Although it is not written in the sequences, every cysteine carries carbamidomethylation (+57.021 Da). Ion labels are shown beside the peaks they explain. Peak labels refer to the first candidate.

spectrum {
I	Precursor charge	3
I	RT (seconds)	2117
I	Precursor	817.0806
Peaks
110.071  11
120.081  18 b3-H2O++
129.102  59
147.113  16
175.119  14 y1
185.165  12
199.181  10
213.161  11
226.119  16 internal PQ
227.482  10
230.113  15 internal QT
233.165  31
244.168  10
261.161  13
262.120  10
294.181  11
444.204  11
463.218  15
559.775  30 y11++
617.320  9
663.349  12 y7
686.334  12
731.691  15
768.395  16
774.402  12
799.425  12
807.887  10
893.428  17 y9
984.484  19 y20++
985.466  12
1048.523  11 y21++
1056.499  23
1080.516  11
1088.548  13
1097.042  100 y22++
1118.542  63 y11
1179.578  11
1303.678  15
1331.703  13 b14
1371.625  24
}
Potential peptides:
  GAKPQGSLGVDISVPQTEGSISGSR with a sodium ion in place of a proton (+21.982 Da) (unlocalised) 40%
Measured neutral mass: 2448.220 Da

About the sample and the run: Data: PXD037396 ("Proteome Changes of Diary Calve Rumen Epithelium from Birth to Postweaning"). Organism of origin: Bos taurus. Recorded for this sample: strain: Holstein; material: rumen epithelium. Peptides were produced with trypsin as the protease. Fragmentation was carried out by HCD, with Q Exactive HF as the instrument.